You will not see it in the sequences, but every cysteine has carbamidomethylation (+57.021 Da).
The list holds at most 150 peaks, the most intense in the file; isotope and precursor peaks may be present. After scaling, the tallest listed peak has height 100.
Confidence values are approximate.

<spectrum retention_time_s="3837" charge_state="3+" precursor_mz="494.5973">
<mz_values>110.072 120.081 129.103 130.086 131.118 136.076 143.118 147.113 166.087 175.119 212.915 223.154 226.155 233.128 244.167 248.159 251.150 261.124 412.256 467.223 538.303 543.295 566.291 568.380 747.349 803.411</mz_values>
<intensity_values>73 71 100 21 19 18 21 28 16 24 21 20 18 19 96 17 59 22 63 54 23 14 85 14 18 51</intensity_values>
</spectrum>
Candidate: HLTDVLPYMPAPK (confident, 99%)
PTMs: none | Calculated mass: 1480.7748 Da | Precursor mass error: -3.2 ppm | Explained intensity: 75% | Backbone bonds with an ion: 8 of 12 | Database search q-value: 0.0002
Fragment ions: 129.103 (y1-H2O); 244.167 (y2); 566.291 (b5); 110.072 (immonium H); 412.256 (y4); 251.150 (b2); 467.223 (b4); 803.411 (y7); 147.113 (y1); 261.124 (internal PY); 130.086 (y1-NH3); 223.154 (a2); 233.128 (internal PY-CO); 136.076 (immonium Y); 226.155 (y2-H2O); 543.295 (y5)

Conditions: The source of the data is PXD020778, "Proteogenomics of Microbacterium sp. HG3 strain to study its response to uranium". Organism: Microbacterium sp. The sample: strain: HG3. Peptides were generated by digestion with trypsin. Acquisition was done on Q Exactive HF.